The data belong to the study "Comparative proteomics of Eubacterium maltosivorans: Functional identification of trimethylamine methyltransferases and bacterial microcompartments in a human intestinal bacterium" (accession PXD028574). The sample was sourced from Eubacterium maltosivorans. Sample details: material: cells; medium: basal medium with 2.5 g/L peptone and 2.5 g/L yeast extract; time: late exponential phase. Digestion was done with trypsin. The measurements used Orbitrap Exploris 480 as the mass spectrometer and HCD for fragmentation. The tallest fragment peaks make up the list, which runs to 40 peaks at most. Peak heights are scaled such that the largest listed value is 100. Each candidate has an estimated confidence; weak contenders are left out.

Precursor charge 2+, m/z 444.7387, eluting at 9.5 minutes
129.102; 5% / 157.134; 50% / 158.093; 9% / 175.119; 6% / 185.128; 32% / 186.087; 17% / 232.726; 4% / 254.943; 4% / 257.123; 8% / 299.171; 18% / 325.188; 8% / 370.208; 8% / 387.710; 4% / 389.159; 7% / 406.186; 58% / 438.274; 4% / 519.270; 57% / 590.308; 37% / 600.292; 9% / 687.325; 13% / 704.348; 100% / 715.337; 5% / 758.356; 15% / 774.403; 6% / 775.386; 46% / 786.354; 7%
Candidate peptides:
* LANALGC(+71.04)R - 75%
* another sequence or form - 25%
Neutral mass: 887.463 Da
Fragment assignments: 157.13 (a2), 158.09 (y1-NH3), 175.12 (y1), 185.13 (b2), 186.09 (int(AN)), 257.12 (int(ANA)), 299.17 (b3), 370.21 (b4), 389.16 (y3-NH3), 406.19 (y3), 519.27 (y4), 590.31 (y5), 687.33 (y6-NH3), 704.35 (y6), 758.36 (y7-NH3), 775.39 (y7)